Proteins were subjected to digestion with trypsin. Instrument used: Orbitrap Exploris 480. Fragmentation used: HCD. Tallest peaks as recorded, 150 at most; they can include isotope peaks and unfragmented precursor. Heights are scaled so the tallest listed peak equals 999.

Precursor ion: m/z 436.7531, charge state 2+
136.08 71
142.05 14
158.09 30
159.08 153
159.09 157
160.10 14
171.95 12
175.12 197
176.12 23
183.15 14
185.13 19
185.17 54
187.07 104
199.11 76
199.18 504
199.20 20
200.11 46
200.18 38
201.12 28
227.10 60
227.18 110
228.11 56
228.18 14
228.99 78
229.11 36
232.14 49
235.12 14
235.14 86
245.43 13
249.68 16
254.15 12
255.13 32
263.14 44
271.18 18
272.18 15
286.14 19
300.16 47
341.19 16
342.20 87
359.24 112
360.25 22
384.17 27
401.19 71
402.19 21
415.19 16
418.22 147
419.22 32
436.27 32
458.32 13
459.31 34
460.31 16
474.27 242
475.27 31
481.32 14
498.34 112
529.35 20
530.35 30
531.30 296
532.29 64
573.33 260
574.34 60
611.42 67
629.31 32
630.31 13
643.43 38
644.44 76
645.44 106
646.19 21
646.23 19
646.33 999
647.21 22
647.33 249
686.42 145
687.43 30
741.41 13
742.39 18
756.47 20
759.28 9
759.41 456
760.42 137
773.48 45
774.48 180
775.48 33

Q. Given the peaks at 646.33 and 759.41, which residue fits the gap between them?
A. The match is leucine or isoleucine (L/I): gap 113.08, residue mass 113.08.

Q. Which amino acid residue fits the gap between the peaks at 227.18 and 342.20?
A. A gap of 115.02 fits aspartate (D), residue mass 115.03.

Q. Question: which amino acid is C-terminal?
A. It is arginine (R).

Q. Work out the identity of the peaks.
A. 646.33 = y5+, 199.18 = a2+, 759.41 = y6+, 647.33 = y5+ 13C, 175.12 = y1+, 159.09 = W immonium, 418.22 = y3+, 760.42 = y6+ 13C, 227.18 = b2+, 342.20 = b3+, 401.19 = y3-NH3+, 232.14 = y2+, 200.18 = a2+ 13C, 629.31 = y5-NH3+, 419.22 = y3+ 13C, 158.09 = y1-NH3+, 176.12 = y1+ 13C, 402.19 = y3-NH3+ 13C, 742.39 = y6-NH3+, 415.19 = int. DLW, 160.10 = W immonium 13C, 228.18 = b2+ 13C, 741.41 = y6-H2O+, 630.31 = y5-NH3+ 13C

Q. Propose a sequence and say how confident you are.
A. ILDLWGR
ID confidence: confident, 99%
Alternatives: none found

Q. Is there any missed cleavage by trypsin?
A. Zero.